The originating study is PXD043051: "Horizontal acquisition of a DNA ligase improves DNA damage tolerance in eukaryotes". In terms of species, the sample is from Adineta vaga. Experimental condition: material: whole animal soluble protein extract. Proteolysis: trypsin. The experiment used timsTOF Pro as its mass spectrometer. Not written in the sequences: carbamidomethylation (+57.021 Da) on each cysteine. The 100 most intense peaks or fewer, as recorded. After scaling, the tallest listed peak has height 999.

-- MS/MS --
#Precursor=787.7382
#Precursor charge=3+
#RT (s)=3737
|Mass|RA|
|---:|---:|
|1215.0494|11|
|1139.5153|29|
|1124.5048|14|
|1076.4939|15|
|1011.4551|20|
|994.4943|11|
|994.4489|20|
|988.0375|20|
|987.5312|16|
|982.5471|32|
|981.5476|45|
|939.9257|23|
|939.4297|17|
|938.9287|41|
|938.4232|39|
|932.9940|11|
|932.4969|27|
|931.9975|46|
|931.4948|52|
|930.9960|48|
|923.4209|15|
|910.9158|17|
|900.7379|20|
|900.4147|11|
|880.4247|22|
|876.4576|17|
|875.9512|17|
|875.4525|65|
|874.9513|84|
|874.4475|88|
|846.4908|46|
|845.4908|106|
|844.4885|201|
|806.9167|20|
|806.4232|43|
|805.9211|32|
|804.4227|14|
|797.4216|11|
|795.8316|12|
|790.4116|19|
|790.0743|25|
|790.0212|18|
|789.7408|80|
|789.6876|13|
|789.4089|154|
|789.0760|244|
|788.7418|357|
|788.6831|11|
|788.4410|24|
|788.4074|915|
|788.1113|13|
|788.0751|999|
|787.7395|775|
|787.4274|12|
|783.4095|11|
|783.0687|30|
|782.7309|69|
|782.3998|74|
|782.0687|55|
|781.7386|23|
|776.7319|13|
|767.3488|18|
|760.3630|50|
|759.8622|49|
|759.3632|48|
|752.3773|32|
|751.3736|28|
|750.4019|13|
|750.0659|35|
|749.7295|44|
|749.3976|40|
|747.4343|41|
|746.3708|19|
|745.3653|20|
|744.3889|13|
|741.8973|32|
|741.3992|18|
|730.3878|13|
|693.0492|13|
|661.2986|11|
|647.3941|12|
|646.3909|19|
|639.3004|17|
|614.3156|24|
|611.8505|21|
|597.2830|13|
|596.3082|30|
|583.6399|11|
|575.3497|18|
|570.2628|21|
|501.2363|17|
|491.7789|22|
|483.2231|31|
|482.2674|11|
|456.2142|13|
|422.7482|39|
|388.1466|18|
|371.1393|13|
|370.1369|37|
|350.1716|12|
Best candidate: DGNTLLHEMQVQH[Oxidation]PTASLIAR[Methyl] (prob. 30%) / DGNTLLHEMQVQHP[Oxidation]TASLIAR[Methyl] (prob. 10%)
The doubt is over which residue is modified.
Neutral mass: 2360.193 Da
Peak annotations, assuming the first: 788.08 parent+++ 13C, 788.41 parent+++ 13C2, 787.74 parent+++, 788.74 parent+++ 13C3, 874.45 y15++, 874.95 y15++ 13C, 782.40 parent-NH3+++ 13C, 782.73 parent-NH3+++ 13C2, 875.45 y15++ 13C2, 782.07 parent-NH3+++, 931.49 y16++ 13C, 760.36 b13++, 931.00 y16++, 932.00 y16++ 13C2, 749.73 y20+++ 13C, 806.42 y14++ 13C, 749.40 y20+++, 370.14 b4-H2O, 750.07 y20+++ 13C2, 805.92 y14++, 741.90 y13++ 13C, 483.22 b5-H2O, 783.07 parent-NH3+++ 13C3, 596.31 b6-H2O, 1139.52 b10, 751.37 b7, 932.50 y16++ 13C3, 614.32 b6, 781.74 parent-H2O+++, 880.42 b8, 611.85 y11++, 570.26 b10++, 988.04 y17++ 13C, 1011.46 b9, 388.15 b4, 741.40 y13++, 875.95 y15++ 13C3, 501.24 b5, 987.53 y17++, 730.39 y19+++, 597.28 b6-NH3, 371.14 b4-H2O 13C, 750.40 y20+++ 13C3